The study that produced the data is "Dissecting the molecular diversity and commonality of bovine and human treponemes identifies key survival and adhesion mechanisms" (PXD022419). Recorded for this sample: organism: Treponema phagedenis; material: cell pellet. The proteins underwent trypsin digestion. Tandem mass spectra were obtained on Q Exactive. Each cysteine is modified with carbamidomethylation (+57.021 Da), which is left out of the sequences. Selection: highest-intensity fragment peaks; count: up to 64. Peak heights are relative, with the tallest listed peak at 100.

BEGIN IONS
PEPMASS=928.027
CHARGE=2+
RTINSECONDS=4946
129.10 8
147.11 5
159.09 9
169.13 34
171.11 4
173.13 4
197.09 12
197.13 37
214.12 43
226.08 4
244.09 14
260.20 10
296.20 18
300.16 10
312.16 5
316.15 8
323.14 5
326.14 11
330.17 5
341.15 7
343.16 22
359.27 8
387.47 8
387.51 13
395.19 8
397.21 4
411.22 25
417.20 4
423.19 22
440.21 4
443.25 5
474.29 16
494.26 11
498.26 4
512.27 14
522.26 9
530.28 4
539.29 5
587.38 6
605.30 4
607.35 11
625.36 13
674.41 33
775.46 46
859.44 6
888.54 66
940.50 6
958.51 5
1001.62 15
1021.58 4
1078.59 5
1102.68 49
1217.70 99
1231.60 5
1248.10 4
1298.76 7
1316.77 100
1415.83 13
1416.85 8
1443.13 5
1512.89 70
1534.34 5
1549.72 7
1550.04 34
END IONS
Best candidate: VNEPVVDTLLTSLDVIK (confident)
PTMs: none; Chemical formula: C83H143N19O28; Monoisotopic mass: 1854.0350 Da; Share of listed intensity explained: 82%; Bond coverage: 15 of 16; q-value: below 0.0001; Protein match: Chemotaxis protein CheA (cheA, A0A0B7GWL2); Residues: 87-103; Precursor neutral mass: 1854.039 Da; Residues the ladder does not order: V1-N2
Annotation:
m/z 147.11: y1
m/z 260.20: y2
m/z 359.27: y3
m/z 474.29: y4
m/z 587.38: y5
m/z 674.41: y6
m/z 775.46: y7
m/z 888.54: y8
m/z 1001.62: y9
m/z 1102.68: y10
m/z 1217.70: y11
m/z 1316.77: y12
m/z 1415.83: y13
m/z 1512.89: y14
m/z 214.12: b2
m/z 343.16: b3
m/z 440.21: b4
m/z 539.29: b5
m/z 129.10: y1-H2O
m/z 1298.76: y12-H2O
m/z 197.09: b2-NH3
m/z 326.14: b3-NH3
m/z 423.19: b4-NH3
m/z 522.26: b5-NH3
m/z 169.13: internal PV-CO
m/z 197.13: internal PV
m/z 226.08: internal NE-H2O
m/z 244.09: internal NE
m/z 296.20: internal PVV
m/z 312.16: internal DTL-H2O
m/z 316.15: internal VDT
m/z 323.14: internal NEP-H2O
m/z 330.17: internal DTL
m/z 341.15: internal NEP
m/z 411.22: internal PVVD
m/z 417.20: internal TSLD
m/z 443.25: internal DTLL
m/z 512.27: internal PVVDT
m/z 625.36: internal PVVDTL